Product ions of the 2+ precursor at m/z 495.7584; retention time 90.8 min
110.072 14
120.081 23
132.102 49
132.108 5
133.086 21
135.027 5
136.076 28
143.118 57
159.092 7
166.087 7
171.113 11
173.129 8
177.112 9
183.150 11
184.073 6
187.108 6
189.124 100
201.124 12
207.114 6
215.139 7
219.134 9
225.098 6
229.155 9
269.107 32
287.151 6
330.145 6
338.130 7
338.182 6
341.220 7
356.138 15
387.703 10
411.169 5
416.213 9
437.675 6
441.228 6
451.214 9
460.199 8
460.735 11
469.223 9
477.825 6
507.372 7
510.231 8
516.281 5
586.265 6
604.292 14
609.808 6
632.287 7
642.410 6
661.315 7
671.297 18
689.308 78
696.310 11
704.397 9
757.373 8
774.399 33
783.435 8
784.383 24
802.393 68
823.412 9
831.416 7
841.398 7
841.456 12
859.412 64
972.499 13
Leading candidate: MHSLYGLGL [firm]
Modifications: none
Formula: C45H71N11O12S
Theoretical neutral mass: 989.5004 Da
Precursor error: +1.8 ppm
Cleavages seen: 7 of 8
Protein match: Protein Tob1 (TOB1, P50616)
Residues: 226-234
Protein's organism: Homo sapiens
Neutral mass: 989.502 Da
Order not fixed by the main ion series: M1-H2
Identified fragments:
110.072 14 imm(H)
120.081 23 none
132.102 49 y1
132.108 5 none
133.086 21 none
135.027 5 none
136.076 28 imm(Y)
143.118 57 none
159.092 7 none
166.087 7 none
171.113 11 y2-H2O
173.129 8 int(SL-CO)
177.112 9 none
183.150 11 none
184.073 6 none
187.108 6 none
189.124 100 y2
201.124 12 int(SL)
207.114 6 none
215.139 7 none
219.134 9 none
225.098 6 int(HS)
229.155 9 none
269.107 32 b2
287.151 6 none
330.145 6 none
338.130 7 b3-H2O
338.182 6 int(HSL)
341.220 7 y4-H2O
356.138 15 b3
387.703 10 none
411.169 5 none
416.213 9 none
437.675 6 none
441.228 6 a4
451.214 9 b4-H2O
460.199 8 none
460.735 11 none
469.223 9 b4
477.825 6 none
507.372 7 none
510.231 8 none
516.281 5 none
586.265 6 none
604.292 14 a5
609.808 6 none
632.287 7 b5
642.410 6 none
661.315 7 a6
671.297 18 b6-H2O
689.308 78 b6
696.310 11 none
704.397 9 y7-H2O
757.373 8 none
774.399 33 a7
783.435 8 none
784.383 24 b7-H2O
802.393 68 b7
823.412 9 none
831.416 7 a8
841.398 7 b8-H2O
841.456 12 y8-H2O
859.412 64 b8
972.499 13 none

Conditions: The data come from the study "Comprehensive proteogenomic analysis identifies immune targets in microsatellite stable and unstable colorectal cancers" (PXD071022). The sample material stems from Homo sapiens. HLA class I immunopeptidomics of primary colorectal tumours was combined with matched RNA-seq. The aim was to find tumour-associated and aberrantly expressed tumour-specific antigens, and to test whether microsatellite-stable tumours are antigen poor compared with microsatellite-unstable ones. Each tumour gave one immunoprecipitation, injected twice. Conditions of this sample: material: primary tumor tissue (colon); clinical group: colorectal adenocarcinoma; extract: HLA class I peptides (W6/32 immunoprecipitation). A protease was not used on the sample before the peptides were measured. Measurements were performed with Orbitrap Ascend as the instrument.